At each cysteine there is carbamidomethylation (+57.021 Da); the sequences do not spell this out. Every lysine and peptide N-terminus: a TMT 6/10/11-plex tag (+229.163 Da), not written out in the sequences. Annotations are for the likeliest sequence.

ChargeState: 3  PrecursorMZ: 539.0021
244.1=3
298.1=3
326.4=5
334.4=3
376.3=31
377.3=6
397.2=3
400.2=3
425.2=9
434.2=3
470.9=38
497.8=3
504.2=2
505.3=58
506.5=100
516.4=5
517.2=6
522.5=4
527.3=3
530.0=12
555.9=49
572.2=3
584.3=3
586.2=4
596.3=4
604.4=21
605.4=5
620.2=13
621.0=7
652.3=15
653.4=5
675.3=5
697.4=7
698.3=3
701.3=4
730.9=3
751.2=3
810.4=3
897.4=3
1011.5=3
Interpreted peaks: y1 +K (376.3), y2 +E (505.3), y3 +V (604.4), y4 +A (675.3), y7²⁺ +INE (516.4), b2 +AV (400.2), b4 +IA (584.3), b5 +I (697.4), b7²⁺ +NE (470.9), b8 +A (1011.5), b8²⁺ (506.5), b9²⁺ +V (555.9), b10²⁺ +E (620.2), b6-H2O²⁺ (397.2), y1 isotope (377.3), y3 isotope (605.4), b5 isotope (698.3)
Ranked matches:
* AVIAINEAVEK 0.90
PTMs: only the fixed ones
Molecular formula: C67[13C]8H129N15[15N]2O21
Calculated mass: 1613.9758 Da
Mass error: +5.4 ppm
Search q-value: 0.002
From protein: Ras GTPase-activating-like protein IQGAP2 (IQGAP2, Q13576)
Location: 217-227
Species: Homo sapiens
Neutral mass: 1613.984 Da
Residues the ladder does not order: A1-V2, I3-A4, N6-E7

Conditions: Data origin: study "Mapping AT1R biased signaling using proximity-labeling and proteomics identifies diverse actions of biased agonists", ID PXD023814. The biological material was derived from Homo sapiens. Conditions of this sample: material: cells (streptavidin-enriched proximity-labeled proteins); genotype: doxycycline-inducible AT1R-APEX overexpression; extract: biotin-streptavidin enrichment; method: TMT multiplexed labeling, Orbitrap. Proteins were digested with trypsin. Fragmentation type: CID. Fragments were measured at unit resolution, so match them within 0.5 m/z.